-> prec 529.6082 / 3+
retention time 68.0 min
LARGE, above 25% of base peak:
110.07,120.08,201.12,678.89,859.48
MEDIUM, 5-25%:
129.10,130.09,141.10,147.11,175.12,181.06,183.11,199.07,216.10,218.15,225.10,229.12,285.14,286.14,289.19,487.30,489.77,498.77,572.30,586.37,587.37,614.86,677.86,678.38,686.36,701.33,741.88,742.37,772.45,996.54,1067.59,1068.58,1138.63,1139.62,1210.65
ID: SQDLFHSWVAQLR [almost certain, 99%]
Formula: C72H107N21O20; Calculated mass: 1585.8001 Da; Share of listed intensity explained: 63%; Bond coverage: 8 of 12; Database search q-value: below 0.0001; Source protein: Oxysterol-binding protein (Osbpl7, A2A716); Residues: 126-138; Precursor neutral mass: 1585.803 Da
Fragment assignments: 201.12 (int DL-CO) | 859.48 (y7) | 110.07 (imm H) | 120.08 (imm F) | 772.45 (y6) | 686.36 (y11^2) | 487.30 (y4) | 498.77 (y8^2) | 229.12 (int DL) | 216.10 (b2) | 586.37 (y5) | 175.12 (y1) | 741.88 (y12-NH3^2) | 996.54 (y8) | 572.30 (y9^2) | 285.14 (int FH) | 225.10 (int HS) | 489.77 (y8-H2O^2) | 677.86 (y11-NH3^2) | 199.07 (b2-NH3)

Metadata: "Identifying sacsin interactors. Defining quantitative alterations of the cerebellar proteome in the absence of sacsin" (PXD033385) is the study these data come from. The study's record names Homo sapiens and Mus musculus. The study asks what sacsin, the protein lost in the neurodegenerative ataxia ARSACS, does in neurons. Endogenous sacsin was immunoprecipitated from SH-SY5Y cells differentiated into neurons, with SACS knockout cells as the negative control, to find its interactors. Label-free proteomics compared cerebella of 5-month-old Sacs knockout and wild-type mice (3 each, each injected twice). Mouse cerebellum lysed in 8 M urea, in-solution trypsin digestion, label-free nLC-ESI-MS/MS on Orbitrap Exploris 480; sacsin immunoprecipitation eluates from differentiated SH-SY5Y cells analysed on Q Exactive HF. Experimental condition: strain: C57BL/6; material: cerebellum; genotype: Sacs knockout; extract: whole tissue lysate (8 M urea); method: Orbitrap Exploris 480. Protein digestion was performed with trypsin. For these spectra the fragmentation method was HCD.